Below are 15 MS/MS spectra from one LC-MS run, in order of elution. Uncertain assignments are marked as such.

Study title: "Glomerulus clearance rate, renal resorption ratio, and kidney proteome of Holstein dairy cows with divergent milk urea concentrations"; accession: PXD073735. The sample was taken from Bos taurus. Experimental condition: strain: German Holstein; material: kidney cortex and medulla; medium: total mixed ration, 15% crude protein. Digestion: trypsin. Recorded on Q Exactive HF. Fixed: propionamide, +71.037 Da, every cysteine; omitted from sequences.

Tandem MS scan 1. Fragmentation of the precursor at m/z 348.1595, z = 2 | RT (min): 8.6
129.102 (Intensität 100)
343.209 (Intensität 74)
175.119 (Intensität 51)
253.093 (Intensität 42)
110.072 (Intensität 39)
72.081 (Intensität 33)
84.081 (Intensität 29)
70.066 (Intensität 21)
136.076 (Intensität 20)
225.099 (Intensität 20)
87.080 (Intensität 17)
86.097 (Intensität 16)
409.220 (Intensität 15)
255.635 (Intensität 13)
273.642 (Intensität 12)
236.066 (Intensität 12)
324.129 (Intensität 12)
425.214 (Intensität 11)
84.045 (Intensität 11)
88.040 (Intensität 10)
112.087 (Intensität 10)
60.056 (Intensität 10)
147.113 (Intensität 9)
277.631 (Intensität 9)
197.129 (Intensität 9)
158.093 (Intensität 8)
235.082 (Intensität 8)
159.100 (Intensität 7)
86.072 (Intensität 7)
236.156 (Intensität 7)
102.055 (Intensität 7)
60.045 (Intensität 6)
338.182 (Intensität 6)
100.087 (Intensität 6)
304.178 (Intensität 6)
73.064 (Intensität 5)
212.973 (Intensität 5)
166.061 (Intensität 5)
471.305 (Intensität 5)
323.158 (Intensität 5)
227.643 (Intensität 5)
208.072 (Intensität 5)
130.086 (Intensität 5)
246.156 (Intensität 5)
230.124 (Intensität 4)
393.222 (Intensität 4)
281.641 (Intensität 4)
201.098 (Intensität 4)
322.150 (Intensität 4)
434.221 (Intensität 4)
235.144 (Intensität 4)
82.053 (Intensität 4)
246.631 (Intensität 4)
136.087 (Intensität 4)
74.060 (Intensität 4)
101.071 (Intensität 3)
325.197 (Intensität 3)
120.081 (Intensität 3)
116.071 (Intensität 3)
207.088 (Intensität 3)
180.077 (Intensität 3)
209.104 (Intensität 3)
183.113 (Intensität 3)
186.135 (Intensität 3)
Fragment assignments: nothing assigned
Peptide: unknown
Observed mass: 694.304 Da

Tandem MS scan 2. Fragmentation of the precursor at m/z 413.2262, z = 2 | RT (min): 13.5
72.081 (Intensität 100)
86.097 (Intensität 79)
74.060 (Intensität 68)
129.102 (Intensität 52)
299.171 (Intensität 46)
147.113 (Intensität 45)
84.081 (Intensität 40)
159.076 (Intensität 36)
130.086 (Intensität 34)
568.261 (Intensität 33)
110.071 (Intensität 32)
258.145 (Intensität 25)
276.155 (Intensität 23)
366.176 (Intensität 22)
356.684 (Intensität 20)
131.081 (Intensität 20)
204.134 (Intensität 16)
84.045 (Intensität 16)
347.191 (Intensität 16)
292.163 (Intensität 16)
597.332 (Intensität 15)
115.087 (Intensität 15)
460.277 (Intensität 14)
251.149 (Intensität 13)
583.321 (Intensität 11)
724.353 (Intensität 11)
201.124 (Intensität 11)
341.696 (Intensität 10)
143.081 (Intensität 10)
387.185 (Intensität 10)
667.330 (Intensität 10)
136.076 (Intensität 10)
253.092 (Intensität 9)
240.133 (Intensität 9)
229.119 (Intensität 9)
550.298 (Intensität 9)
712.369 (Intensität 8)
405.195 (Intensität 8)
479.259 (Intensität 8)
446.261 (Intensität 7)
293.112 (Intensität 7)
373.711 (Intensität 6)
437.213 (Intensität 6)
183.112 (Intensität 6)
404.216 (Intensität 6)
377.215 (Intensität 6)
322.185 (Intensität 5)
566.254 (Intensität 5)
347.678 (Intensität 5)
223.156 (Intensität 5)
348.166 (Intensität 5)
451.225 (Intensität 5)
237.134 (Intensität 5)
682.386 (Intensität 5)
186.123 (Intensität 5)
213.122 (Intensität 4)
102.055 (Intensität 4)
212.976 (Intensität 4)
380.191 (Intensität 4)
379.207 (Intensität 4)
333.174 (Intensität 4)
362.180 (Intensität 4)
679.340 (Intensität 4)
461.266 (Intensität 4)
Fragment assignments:
| m/z | ion |
|---|---|
| 147.113 | y1 |
| 276.155 | y2 |
| 347.191 | y3 |
| 460.277 | y4 |
| 597.332 | y5 |
| 299.171 | y5(2+) |
| 712.369 | y6 |
| 356.684 | y6(2+) |
| 229.119 | b2 |
| 366.176 | b3 |
| 479.259 | b4 |
| 240.133 | b4(2+) |
| 550.298 | b5 |
| 679.340 | b6 |
| 129.102 | y1-H2O |
| 130.086 | y1-NH3 |
| 258.145 | y2-H2O |
| 347.678 | y6-H2O(2+) |
| 348.166 | b3-H2O |
| 201.124 | a2 |
| 404.216 | prec-H2O(2+) |
| 223.156 | internal-HL-CO |
| 251.149 | internal-HL |
| 253.092 | internal-DH |
| 322.185 | internal-HLA |
| 437.213 | internal-DHLA |
| 84.045 | Imm-E-H2O |
| 84.081 | Imm-K-NH3 |
| 86.097 | Imm-L/I |
| 102.055 | Imm-E |
| 110.071 | Imm-H |
Peptide: LDHLAEK (confidence 0.90)
Modifications: none
Precursor mass error: -1.7 ppm
Cleavages seen: 6 of 6
Observed mass: 824.438 Da
Probably mixed in: TGVYEEK/2 at m/z 413.20, with b2 159.076, y3 405.195, y4 568.261, y5 667.330, y6 724.353

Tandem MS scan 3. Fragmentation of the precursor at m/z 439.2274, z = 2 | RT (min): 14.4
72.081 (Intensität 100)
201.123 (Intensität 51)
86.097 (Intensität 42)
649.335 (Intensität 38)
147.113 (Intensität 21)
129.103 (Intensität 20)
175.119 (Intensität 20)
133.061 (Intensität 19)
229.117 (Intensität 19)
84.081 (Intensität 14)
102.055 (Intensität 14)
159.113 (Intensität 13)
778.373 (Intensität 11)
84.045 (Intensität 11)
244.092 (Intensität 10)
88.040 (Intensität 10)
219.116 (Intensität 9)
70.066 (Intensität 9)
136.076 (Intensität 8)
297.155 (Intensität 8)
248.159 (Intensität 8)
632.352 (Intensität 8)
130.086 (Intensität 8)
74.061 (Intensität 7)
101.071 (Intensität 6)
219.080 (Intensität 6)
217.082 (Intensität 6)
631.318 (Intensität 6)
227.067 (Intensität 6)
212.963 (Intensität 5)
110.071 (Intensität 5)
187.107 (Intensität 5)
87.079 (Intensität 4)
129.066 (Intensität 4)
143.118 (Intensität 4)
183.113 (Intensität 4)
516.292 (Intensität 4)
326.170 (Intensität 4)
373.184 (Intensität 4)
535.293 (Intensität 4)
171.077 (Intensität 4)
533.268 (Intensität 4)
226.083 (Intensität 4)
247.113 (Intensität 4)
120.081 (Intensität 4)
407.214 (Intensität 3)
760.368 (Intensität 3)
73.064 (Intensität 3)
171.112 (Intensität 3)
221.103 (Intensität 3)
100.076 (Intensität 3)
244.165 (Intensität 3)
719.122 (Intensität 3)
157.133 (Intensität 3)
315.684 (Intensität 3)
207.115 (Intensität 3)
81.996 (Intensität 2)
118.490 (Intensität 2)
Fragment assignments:
| m/z | ion |
|---|---|
| 147.113 | y1 |
| 248.159 | y2 |
| 535.293 | y4 |
| 649.335 | y6 |
| 778.373 | y7 |
| 229.117 | b2 |
| 129.103 | y1-H2O |
| 130.086 | y1-NH3 |
| 631.318 | y6-H2O |
| 760.368 | y7-H2O |
| 201.123 | a2 |
| 226.083 | internal-EGG-H2O |
| 244.092 | internal-EGG |
| 72.081 | Imm-V |
| 74.061 | Imm-T |
| 84.045 | Imm-E-H2O |
| 84.081 | Imm-K-NH3 |
| 86.097 | Imm-L/I |
| 102.055 | Imm-E |
Peptide: VEGGCITK (confidence 0.80)
Observed mass: 876.440 Da

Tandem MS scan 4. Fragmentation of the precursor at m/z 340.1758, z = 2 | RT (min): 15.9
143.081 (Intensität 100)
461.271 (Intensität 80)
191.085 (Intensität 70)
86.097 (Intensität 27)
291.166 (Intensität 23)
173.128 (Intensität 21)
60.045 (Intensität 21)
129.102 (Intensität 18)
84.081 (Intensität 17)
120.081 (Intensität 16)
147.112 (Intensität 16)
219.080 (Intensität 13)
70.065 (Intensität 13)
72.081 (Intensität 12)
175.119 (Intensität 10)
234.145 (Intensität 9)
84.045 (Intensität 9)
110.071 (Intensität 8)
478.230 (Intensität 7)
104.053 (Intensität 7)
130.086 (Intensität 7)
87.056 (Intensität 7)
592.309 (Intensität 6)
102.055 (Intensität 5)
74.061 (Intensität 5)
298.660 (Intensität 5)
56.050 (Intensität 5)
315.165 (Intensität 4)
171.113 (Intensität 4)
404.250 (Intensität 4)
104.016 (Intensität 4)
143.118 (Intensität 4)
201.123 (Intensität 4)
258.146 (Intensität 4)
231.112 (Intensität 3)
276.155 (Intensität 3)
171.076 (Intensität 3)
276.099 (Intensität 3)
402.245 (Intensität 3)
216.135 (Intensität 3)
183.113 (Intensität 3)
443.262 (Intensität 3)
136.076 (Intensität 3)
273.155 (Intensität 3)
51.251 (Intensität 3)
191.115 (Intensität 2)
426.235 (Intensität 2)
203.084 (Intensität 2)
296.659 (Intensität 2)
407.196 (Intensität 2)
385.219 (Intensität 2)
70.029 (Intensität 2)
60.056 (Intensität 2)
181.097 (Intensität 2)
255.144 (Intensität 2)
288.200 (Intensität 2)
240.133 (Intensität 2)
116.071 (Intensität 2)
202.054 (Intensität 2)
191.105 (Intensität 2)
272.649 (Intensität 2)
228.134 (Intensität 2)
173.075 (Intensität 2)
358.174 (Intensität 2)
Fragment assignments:
| m/z | ion |
|---|---|
| 147.112 | y1 |
| 234.145 | y2 |
| 291.166 | y3 |
| 404.250 | y4 |
| 461.271 | y5 |
| 219.080 | b2 |
| 276.099 | b3 |
| 129.102 | y1-H2O |
| 130.086 | y1-NH3 |
| 216.135 | y2-H2O |
| 273.155 | y3-H2O |
| 443.262 | y5-H2O |
| 191.085 | a2 |
| 143.118 | internal-GI-CO |
| 171.113 | internal-GI |
| 228.134 | internal-GIG |
| 240.133 | internal-SGI-H2O |
| 258.146 | internal-SGI |
| 315.165 | internal-SGIG |
| 60.045 | Imm-S |
| 84.081 | Imm-K-NH3 |
| 86.097 | Imm-L/I |
| 104.053 | Imm-M |
Peptide: MSGIGSK (confidence 0.65); SMGIGSK (confidence 0.10)
Two adjacent residues could be the other way round.
Observed mass: 678.337 Da

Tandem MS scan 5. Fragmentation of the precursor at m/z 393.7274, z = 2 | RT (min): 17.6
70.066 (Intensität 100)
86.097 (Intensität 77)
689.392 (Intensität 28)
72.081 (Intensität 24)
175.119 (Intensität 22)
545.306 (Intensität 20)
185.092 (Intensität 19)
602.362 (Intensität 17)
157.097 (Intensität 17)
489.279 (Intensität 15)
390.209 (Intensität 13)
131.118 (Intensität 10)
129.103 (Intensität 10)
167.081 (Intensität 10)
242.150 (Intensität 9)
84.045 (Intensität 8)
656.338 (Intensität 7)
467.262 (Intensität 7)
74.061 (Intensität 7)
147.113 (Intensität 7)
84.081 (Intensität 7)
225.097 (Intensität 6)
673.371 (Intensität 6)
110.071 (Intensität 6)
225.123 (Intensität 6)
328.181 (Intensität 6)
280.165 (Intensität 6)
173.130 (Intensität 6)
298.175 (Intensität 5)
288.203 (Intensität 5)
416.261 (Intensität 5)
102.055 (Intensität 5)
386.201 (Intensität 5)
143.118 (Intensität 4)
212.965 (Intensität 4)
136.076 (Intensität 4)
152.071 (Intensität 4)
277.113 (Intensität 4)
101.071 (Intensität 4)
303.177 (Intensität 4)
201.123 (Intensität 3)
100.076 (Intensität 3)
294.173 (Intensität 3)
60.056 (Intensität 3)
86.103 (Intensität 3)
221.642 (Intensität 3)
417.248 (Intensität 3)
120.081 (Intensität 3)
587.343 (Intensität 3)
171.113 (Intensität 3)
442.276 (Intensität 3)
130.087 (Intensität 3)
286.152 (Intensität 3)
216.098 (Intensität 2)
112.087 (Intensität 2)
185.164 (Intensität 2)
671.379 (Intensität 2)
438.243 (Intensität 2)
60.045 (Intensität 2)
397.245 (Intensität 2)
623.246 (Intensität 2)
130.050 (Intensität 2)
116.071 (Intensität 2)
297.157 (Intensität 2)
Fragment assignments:
| m/z | ion |
|---|---|
| 175.119 | y1 |
| 303.177 | y2 |
| 390.209 | y3 |
| 602.362 | y5 |
| 689.392 | y6 |
| 185.092 | b2 |
| 397.245 | b4 |
| 286.152 | y2-NH3 |
| 671.379 | y6-H2O |
| 167.081 | b2-H2O |
| 157.097 | a2 |
| 173.130 | internal-LS-CO |
| 201.123 | internal-LS |
| 216.098 | internal-SQ |
| 60.045 | Imm-S |
| 70.066 | Imm-P |
| 72.081 | Imm-V |
| 84.045 | Imm-Q-NH3 |
| 86.097 | Imm-L/I |
| 101.071 | Imm-Q |
| 112.087 | Imm-R-NH3 |
Peptide: PSVLSQR (confidence 0.65)
Observed mass: 785.440 Da

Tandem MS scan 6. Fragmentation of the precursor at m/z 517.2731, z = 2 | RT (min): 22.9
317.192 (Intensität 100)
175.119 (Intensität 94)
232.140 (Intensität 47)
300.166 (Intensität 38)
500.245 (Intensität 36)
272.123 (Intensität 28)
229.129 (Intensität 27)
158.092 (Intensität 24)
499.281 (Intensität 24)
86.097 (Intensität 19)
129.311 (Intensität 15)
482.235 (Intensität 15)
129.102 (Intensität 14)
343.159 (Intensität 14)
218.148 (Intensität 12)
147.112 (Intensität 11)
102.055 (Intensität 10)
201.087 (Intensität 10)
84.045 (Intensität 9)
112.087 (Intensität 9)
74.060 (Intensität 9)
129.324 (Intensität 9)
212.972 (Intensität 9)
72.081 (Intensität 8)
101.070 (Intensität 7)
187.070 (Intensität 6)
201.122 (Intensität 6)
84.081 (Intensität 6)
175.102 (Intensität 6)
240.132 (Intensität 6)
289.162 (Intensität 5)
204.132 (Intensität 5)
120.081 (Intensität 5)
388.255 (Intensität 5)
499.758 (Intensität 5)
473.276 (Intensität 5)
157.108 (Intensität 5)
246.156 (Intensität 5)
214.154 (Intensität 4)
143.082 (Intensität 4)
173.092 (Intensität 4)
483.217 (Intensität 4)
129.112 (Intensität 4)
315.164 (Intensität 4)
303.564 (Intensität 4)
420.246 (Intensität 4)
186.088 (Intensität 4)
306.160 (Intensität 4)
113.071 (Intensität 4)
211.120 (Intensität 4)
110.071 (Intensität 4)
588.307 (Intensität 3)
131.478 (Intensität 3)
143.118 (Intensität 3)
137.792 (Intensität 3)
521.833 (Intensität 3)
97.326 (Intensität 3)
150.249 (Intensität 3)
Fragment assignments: nothing assigned
Peptide: none found
Observed mass: 1032.532 Da

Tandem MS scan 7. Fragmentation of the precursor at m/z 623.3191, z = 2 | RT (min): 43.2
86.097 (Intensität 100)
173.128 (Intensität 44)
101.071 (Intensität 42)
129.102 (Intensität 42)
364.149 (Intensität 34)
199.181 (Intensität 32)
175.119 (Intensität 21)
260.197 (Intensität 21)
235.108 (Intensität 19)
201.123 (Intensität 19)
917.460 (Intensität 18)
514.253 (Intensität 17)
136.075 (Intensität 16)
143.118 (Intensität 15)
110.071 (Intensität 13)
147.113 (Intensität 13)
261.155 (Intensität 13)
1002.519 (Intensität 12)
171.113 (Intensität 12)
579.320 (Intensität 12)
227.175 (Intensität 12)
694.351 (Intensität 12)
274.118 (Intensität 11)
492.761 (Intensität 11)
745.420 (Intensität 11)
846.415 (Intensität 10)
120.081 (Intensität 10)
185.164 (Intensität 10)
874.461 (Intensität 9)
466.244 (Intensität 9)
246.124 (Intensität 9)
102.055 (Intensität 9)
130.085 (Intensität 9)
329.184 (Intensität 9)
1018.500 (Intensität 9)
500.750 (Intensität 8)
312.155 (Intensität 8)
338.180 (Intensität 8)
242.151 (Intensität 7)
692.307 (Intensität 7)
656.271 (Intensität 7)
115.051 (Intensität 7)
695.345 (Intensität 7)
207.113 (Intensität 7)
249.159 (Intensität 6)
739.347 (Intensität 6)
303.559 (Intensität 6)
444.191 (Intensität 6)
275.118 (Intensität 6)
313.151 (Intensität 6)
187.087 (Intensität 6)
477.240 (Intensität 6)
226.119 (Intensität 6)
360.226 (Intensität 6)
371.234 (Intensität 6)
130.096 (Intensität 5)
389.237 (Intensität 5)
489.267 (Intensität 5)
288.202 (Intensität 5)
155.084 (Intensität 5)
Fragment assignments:
| m/z | ion |
|---|---|
| 147.113 | y1 |
| 261.155 | y2 |
| 360.226 | y3 |
| 489.267 | y4 |
| 846.415 | y7 |
| 917.460 | y8 |
| 201.123 | b2 |
| 329.184 | b3 |
| 129.102 | y1-H2O |
| 130.085 | y1-NH3 |
| 514.253 | y9-H2O(2+) |
| 312.155 | b3-NH3 |
| 173.128 | a2 |
| 86.097 | Imm-L/I |
| 101.071 | Imm-Q |
| 102.055 | Imm-E |
Peptide: SLQAELDEVNK (confidence 0.95)
Modifications: none
Precursor mass error: -1.0 ppm
Cleavages seen: 7 of 10
Observed mass: 1244.624 Da
Probably mixed in: MPSQPDVSSDEDIQYR/3 at m/z 622.94, with y1 175.119, y2 338.180, b4 444.191, y3 466.244, b6 656.271, y5 694.351

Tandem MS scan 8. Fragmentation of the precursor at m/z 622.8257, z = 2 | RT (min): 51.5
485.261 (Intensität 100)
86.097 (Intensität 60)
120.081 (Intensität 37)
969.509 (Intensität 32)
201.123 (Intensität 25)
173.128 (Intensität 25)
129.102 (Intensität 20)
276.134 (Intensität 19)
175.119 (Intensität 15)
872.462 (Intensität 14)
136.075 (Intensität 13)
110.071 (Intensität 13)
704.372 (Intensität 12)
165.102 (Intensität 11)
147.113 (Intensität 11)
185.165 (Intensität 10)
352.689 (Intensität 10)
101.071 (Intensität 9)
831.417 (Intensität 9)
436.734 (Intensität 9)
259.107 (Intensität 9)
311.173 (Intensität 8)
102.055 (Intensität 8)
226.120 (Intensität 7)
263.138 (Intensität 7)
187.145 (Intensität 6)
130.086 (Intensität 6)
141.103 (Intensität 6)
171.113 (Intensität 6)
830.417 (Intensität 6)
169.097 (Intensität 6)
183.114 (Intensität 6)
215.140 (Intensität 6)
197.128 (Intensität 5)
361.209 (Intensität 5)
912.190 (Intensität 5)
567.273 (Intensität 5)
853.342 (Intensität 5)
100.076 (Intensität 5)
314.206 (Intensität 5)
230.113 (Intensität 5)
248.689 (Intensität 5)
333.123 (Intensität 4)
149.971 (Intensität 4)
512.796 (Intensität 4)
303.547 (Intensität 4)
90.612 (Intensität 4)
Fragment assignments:
| m/z | ion |
|---|---|
| 175.119 | y1 |
| 704.372 | y6 |
| 352.689 | y6(2+) |
| 872.462 | y8 |
| 436.734 | y8(2+) |
| 969.509 | y9 |
| 485.261 | y9(2+) |
| 276.134 | b2 |
| 259.107 | b2-NH3 |
| 141.103 | internal-PA-CO |
| 169.097 | internal-PA |
| 226.120 | internal-QP |
| 101.071 | Imm-Q |
| 120.081 | Imm-F |
Peptide: FQPPAPTSPFR (confidence 0.65)
Observed mass: 1243.637 Da

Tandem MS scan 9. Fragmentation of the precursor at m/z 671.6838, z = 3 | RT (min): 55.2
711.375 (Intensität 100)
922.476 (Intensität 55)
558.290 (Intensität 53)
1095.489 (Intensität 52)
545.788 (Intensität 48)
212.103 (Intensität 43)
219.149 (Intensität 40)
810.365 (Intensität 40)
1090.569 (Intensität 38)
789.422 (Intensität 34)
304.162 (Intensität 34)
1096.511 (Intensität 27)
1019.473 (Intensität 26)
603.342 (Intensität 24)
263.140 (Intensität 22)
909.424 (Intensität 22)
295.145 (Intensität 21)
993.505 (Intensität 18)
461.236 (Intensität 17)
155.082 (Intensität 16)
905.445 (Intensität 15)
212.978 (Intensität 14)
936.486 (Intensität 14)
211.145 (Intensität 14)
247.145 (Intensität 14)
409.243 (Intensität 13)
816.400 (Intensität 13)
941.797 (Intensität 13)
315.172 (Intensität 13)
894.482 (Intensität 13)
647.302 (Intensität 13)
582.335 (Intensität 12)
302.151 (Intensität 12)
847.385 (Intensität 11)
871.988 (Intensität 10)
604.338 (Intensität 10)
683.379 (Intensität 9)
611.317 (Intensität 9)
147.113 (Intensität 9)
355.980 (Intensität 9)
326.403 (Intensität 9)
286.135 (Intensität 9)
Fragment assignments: nothing assigned
Peptide: unassigned
Observed mass: 2012.030 Da

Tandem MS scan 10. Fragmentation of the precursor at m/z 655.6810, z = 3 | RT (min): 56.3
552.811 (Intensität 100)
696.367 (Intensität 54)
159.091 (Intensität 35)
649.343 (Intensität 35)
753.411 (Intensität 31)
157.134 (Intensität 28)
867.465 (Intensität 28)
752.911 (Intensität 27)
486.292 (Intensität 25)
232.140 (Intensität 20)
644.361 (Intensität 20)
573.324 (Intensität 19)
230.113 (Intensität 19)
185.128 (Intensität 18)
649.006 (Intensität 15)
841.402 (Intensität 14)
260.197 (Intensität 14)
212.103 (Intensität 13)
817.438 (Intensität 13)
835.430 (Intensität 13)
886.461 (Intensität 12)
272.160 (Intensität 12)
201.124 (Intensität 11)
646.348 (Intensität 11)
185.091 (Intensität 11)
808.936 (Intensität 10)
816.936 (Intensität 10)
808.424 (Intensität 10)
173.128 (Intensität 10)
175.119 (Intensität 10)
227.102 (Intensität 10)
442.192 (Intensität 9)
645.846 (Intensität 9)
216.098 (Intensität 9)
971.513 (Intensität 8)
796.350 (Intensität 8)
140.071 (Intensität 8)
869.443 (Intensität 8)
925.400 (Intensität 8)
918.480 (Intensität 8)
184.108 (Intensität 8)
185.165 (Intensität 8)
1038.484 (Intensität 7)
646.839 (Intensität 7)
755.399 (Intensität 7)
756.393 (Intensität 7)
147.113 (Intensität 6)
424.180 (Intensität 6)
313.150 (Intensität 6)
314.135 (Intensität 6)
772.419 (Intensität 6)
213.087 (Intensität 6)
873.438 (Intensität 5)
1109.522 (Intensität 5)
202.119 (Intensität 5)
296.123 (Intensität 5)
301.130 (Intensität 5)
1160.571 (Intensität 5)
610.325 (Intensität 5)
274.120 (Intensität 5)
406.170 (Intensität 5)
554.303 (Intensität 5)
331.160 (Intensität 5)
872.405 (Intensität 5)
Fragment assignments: nothing assigned
Peptide: not identified
Observed mass: 1964.021 Da
Seems to contain ions of: ALSQGFQASWNQASPEIK/3 at m/z 654.66, with y1 147.113, b2 185.128, y2 260.197, b3 272.160, y4 486.292, y5 573.324, y6 644.361, y7 772.419, y8 886.461

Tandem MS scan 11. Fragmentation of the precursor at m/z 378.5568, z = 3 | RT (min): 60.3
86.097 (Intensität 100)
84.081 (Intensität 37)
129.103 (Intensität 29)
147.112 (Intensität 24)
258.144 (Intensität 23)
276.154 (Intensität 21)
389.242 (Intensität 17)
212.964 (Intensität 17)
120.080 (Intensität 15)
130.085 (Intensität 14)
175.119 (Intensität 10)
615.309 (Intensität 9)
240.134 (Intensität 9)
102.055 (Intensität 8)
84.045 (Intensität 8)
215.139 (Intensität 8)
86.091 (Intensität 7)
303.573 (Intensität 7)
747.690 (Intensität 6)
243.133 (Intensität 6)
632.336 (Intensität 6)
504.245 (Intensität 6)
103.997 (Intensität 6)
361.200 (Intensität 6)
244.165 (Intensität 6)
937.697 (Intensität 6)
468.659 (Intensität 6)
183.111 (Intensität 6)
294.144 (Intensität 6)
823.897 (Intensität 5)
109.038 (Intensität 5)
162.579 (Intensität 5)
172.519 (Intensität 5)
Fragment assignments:
| m/z | ion |
|---|---|
| 147.112 | y1 |
| 276.154 | y2 |
| 389.242 | y3 |
| 632.336 | b5 |
| 129.103 | y1-H2O |
| 130.085 | y1-NH3 |
| 258.144 | y2-H2O |
| 615.309 | b5-NH3 |
| 215.139 | internal-LE-CO |
| 243.133 | internal-LE |
| 504.245 | internal-FLEN |
| 84.045 | Imm-E-H2O |
| 84.081 | Imm-K-NH3 |
| 86.097 | Imm-L/I |
| 102.055 | Imm-E |
| 120.080 | Imm-F |
Peptide: KFLENLLEK (confidence 0.90)
Modifications: none
Precursor mass error: -0.6 ppm
Cleavages seen: 4 of 8
Observed mass: 1132.649 Da

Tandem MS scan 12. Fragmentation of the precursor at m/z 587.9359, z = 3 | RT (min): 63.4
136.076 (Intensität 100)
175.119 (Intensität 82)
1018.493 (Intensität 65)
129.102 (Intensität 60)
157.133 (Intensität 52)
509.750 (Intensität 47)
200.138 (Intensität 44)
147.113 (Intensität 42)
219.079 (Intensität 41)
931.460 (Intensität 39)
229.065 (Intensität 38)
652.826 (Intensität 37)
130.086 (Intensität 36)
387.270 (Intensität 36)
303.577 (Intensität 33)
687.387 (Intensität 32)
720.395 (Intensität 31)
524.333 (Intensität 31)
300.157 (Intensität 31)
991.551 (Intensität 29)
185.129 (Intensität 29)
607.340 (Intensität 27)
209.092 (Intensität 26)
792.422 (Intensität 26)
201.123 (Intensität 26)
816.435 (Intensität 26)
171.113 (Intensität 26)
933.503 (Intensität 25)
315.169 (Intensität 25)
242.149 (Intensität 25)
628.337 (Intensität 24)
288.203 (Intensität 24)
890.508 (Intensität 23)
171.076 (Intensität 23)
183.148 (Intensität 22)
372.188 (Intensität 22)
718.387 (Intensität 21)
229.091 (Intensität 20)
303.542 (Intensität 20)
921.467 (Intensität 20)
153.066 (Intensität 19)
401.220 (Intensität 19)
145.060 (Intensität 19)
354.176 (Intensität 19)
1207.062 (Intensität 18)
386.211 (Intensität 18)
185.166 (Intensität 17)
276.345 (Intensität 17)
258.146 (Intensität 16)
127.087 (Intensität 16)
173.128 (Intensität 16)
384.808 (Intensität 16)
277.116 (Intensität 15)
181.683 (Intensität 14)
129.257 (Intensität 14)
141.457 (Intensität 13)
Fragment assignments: nothing assigned
Peptide: no peptide assigned
Observed mass: 1760.786 Da

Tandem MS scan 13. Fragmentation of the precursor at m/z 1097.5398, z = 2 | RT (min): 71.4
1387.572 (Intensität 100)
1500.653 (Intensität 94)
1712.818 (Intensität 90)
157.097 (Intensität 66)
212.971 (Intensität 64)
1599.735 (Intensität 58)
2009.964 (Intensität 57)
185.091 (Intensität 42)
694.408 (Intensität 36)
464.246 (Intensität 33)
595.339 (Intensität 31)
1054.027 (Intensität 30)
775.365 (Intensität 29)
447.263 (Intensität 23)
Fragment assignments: nothing assigned
Peptide: not identified
Observed mass: 2193.065 Da

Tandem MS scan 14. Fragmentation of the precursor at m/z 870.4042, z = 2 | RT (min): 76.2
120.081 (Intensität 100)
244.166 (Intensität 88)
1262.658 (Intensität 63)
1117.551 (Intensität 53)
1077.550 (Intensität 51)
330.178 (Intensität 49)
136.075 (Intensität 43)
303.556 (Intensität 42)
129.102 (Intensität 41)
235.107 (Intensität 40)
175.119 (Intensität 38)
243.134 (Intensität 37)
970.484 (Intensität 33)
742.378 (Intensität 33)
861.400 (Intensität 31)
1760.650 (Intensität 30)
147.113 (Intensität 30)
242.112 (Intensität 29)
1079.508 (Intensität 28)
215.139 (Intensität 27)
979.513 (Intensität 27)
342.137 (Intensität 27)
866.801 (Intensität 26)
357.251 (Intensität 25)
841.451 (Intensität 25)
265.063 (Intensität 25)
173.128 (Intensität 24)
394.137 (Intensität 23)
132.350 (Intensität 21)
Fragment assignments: nothing assigned
Peptide: no reliable match
Observed mass: 1738.794 Da

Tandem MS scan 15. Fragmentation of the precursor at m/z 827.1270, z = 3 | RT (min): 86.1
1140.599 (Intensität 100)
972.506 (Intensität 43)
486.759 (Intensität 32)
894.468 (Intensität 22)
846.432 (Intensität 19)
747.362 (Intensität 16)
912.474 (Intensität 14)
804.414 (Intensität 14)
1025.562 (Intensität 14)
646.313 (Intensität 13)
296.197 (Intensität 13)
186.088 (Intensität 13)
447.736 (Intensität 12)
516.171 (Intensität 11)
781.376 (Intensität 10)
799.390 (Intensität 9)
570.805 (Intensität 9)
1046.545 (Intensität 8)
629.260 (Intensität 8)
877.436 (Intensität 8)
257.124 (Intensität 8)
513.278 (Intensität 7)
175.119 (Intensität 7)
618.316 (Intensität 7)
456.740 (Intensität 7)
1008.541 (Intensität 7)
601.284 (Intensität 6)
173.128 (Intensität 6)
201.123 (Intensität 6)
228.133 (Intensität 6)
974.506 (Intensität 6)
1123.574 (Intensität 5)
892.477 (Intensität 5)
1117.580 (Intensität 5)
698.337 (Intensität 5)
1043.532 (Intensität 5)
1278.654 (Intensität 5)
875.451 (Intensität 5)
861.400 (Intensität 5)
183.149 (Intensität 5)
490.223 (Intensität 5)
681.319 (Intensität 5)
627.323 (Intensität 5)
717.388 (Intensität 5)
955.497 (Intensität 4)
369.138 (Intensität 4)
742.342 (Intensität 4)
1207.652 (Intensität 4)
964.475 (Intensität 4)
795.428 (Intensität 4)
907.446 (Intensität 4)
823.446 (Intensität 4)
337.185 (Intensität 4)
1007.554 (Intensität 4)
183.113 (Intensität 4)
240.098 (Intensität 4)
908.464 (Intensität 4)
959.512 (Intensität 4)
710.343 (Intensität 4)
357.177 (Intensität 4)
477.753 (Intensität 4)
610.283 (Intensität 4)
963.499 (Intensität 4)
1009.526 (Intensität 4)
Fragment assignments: nothing assigned
Peptide: none found
Observed mass: 2478.359 Da